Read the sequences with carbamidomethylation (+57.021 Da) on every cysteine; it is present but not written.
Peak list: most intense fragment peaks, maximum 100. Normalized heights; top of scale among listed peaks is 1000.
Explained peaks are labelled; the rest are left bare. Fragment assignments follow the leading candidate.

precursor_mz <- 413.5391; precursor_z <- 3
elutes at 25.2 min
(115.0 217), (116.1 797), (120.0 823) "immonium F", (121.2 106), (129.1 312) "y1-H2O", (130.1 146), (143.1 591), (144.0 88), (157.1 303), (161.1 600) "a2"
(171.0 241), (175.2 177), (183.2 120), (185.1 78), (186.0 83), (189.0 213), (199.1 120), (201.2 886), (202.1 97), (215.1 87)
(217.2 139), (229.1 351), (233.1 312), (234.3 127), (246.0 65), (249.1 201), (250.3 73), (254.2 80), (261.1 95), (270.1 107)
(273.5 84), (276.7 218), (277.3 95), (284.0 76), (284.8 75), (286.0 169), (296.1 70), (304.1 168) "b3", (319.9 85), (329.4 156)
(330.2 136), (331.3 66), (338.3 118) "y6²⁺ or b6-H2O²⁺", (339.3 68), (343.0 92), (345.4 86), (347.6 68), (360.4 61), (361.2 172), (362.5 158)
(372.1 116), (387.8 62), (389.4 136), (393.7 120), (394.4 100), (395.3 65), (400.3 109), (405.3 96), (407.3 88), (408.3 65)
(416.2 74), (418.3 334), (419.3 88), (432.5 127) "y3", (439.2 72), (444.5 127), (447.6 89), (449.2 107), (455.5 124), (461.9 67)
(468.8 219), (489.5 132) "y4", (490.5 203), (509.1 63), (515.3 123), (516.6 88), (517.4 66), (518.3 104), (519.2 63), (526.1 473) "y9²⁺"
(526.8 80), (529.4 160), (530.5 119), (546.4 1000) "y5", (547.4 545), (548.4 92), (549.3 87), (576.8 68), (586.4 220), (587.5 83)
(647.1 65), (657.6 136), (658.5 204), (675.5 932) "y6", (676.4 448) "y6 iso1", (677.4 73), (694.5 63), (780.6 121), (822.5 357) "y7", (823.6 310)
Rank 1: STDLFEGGREK
Reliability: 0.99
Not ruled out: none close
Modified residues: none
Formula: C52H83N15O20
Cleavages seen: 7 of 10
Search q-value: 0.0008
Measured neutral mass: 1237.595 Da

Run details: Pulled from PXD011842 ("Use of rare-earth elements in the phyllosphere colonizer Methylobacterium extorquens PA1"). This sample is of Methylorubrum extorquens PA1 origin. Experimental condition: strain: PA1; material: bacterial cells. Peptides were generated by digestion with trypsin. The spectra come from Orbitrap Fusion, and fragmentation was by HCD. Fragment tolerance: 0.5 m/z.